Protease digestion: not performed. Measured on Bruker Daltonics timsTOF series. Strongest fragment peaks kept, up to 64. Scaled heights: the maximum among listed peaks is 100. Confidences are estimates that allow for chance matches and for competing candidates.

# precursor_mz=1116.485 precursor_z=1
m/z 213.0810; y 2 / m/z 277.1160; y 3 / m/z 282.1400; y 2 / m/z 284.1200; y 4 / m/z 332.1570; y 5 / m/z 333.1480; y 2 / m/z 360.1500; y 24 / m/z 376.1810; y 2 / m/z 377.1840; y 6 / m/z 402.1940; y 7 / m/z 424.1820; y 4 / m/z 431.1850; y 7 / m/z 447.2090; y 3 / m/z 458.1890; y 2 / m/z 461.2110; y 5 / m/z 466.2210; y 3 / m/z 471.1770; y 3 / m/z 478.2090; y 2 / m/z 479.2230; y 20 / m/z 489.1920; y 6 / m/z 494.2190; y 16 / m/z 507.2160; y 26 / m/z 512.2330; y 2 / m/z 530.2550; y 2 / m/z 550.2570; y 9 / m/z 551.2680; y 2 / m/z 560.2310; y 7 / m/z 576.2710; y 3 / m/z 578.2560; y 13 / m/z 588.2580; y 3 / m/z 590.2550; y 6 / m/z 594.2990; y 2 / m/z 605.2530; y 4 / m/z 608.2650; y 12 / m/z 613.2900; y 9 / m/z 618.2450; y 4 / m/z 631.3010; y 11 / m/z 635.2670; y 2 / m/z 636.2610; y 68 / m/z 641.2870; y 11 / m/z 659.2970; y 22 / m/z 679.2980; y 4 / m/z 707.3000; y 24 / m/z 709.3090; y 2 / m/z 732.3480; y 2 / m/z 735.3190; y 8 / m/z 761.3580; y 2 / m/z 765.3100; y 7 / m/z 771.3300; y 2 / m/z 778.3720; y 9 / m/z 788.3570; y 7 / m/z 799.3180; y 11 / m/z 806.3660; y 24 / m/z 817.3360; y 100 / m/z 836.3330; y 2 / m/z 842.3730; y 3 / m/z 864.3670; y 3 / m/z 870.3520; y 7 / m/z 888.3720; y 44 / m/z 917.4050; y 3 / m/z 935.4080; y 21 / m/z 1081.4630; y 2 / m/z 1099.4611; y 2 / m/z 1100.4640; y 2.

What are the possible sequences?
1. EVAPDFFEY | 0.99

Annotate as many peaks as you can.
817.3360: y6, 636.2610: internal-PDFFE, 888.3720: y7, 507.2160: internal-PDFF, 806.3660: b7, 360.1500: internal-PDF, 659.2970: b6, 935.4080: b8, 494.2190: b5-H2O, 641.2870: b6-H2O, 631.3010: a6, 799.3180: y6-H2O, 778.3720: a7, 431.1850: internal-APDF, 788.3570: b7-H2O, 605.2530: y4, 424.1820: internal-FFE, 284.1200: internal-APD, 277.1160: internal-FE, 917.4050: b8-H2O, 458.1890: y3, 1100.4640: precursor-NH3 isotope, 1099.4611: precursor-NH3, 512.2330: b5, 213.0810: internal-PD

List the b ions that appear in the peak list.
b5, b6, b7 and b8.

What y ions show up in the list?
y3, y4, y6 and y7.

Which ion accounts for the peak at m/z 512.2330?
m/z 512.2330 is labelled b5, which refers to the first 5 residues (EVAPD), charge 1+.

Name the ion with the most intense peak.
Peak at m/z 817.3360, assigned y6: the last 6 residues (PDFFEY), charge 1+.